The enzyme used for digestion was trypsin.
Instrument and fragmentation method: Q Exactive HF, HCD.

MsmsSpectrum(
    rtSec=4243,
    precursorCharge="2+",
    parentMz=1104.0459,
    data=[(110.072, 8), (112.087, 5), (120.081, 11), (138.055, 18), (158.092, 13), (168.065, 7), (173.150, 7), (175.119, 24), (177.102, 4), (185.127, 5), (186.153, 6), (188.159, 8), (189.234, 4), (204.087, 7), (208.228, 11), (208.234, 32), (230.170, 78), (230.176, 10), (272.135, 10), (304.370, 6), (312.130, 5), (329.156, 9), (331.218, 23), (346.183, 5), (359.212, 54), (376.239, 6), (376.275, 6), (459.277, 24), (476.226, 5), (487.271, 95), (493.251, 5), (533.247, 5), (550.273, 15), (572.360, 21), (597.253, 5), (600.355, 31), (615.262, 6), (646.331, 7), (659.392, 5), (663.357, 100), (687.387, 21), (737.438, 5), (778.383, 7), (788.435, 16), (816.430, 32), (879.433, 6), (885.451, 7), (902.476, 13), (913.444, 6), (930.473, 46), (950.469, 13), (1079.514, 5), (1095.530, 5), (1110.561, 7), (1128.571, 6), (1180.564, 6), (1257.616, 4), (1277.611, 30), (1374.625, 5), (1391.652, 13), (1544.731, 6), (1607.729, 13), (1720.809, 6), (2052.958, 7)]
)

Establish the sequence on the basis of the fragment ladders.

Precursor record: m/z 1104.0459 | charge 2+ | neutral mass 2206.077 Da.

y ions in order from the C-terminus, measured from water plus a proton (19.018):
y1 175.119: +156.101 = R
y3 346.183: +171.064 = tentatively G + N, order unknown
y4 493.251: +147.068 = F
y5 550.273: +57.022 = G
y6 663.357: +113.084 = L/I
y7 778.383: +115.026 = D
y8 879.433: +101.050 = T
y9 950.469: +71.036 = A
y10 1079.514: +129.045 = E
y11 1180.564: +101.050 = T
y12 1277.611: +97.047 = P
y13 1391.652: +114.041 = N
y15 1607.729: +216.077 = tentatively D + T, or E + S, order unknown
y16 1720.809: +113.080 = L/I
Delta mass, final y ion to intact peptide (MH+): 486.28 = tentatively A + W, or E + Q, after taking off the terminal +229.16, order unknown

We read the b series from the N-terminus, starting from a proton (1.007):
b1 359.212: +358.205 = E with the terminal +229.16
b2 487.271: +128.059 = Q
b3 600.355: +113.084 = L/I
b4 687.387: +87.032 = S
b5 816.430: +129.043 = E
b6 930.473: +114.043 = N
b8 1128.571: +198.098 = tentatively P + T, order unknown
b9 1257.616: +129.045 = E
b 1544.731: +287.115 = tentatively T + W, order unknown

From these steps alone: [+229.1629]-EQLSENPTEATDLGF[171.064 Da]R. Any L could be I.

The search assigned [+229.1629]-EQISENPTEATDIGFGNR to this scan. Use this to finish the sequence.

Gap 171.064 -> GN (171.064)
Peptide mass: 2206.070 Da (calculated).

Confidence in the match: high
What each peak is:
- Imm-R-NH3, 112.09
- Imm-F, 120.08
- y1-NH3, 158.09
- y1, 175.12
- cleaved tag, 230.17
- y2-NH3, 272.14
- y3-NH3, 329.16
- a1, 331.22
- y3, 346.18
- b1, 359.21
- a2, 459.28
- y4-NH3, 476.23
- b2, 487.27
- y4, 493.25
- y5-NH3, 533.25
- y5, 550.27
- a3, 572.36
- b3, 600.36
- internal-PTEATD, 615.26
- y6-NH3, 646.33
- a4, 659.39
- y6, 663.36
- b4, 687.39
- y7, 778.38
- a5, 788.44
- b5, 816.43
- y8, 879.43
- a6, 902.48
- b6-NH3, 913.44
- b6, 930.47
- y9, 950.47
- y10, 1079.51
- parent-NH3++, 1095.53
- b8-H2O, 1110.56
- b8, 1128.57
- y11, 1180.56
- b9, 1257.62
- y12, 1277.61
- y13-NH3, 1374.63
- y13, 1391.65
- b12, 1544.73
- y15, 1607.73
- y16, 1720.81